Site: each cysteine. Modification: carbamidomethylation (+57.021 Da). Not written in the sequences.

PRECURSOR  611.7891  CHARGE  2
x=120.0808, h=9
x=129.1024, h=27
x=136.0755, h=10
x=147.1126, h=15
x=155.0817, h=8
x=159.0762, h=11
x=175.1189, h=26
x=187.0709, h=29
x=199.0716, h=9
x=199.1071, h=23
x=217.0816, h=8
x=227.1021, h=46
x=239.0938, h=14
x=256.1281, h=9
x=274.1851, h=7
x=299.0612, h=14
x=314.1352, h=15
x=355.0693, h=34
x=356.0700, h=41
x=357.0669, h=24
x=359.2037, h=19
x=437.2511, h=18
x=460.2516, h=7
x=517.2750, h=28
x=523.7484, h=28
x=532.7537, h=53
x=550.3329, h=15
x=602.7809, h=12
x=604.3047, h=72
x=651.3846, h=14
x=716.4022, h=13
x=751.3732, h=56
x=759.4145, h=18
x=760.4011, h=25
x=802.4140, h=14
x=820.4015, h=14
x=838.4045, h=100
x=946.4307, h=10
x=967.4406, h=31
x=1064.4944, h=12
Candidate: TGPESFSGTPSR, probability 99%
Modifications: none; Molecular formula: C51H79N15O20; Monoisotopic mass: 1221.5626 Da; Cleavages seen: 9 of 11
Annotated peaks:
x=120.0808, h=9, id=immonium F
x=129.1024, h=27, id=?
x=136.0755, h=10, id=?
x=147.1126, h=15, id=?
x=155.0817, h=8, id=int GP
x=159.0762, h=11, id=b2
x=175.1189, h=26, id=y1
x=187.0709, h=29, id=?
x=199.0716, h=9, id=int ES-18
x=199.1071, h=23, id=int TP
x=217.0816, h=8, id=int ES
x=227.1021, h=46, id=int PE
x=239.0938, h=14, id=?
x=256.1281, h=9, id=b3
x=274.1851, h=7, id=?
x=299.0612, h=14, id=?
x=314.1352, h=15, id=int PES
x=355.0693, h=34, id=?
x=356.0700, h=41, id=?
x=357.0669, h=24, id=?
x=359.2037, h=19, id=y3
x=437.2511, h=18, id=?
x=460.2516, h=7, id=y4
x=517.2750, h=28, id=y5
x=523.7484, h=28, id=y10-18(2+)
x=532.7537, h=53, id=y10(2+)
x=550.3329, h=15, id=?
x=602.7809, h=12, id=precursor-18(2+)
x=604.3047, h=72, id=y6
x=651.3846, h=14, id=?
x=716.4022, h=13, id=?
x=751.3732, h=56, id=y7
x=759.4145, h=18, id=?
x=760.4011, h=25, id=?
x=802.4140, h=14, id=?
x=820.4015, h=14, id=y8-18
x=838.4045, h=100, id=y8
x=946.4307, h=10, id=?
x=967.4406, h=31, id=y9
x=1064.4944, h=12, id=y10

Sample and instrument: Protease: trypsin. Fragmentation type: HCD.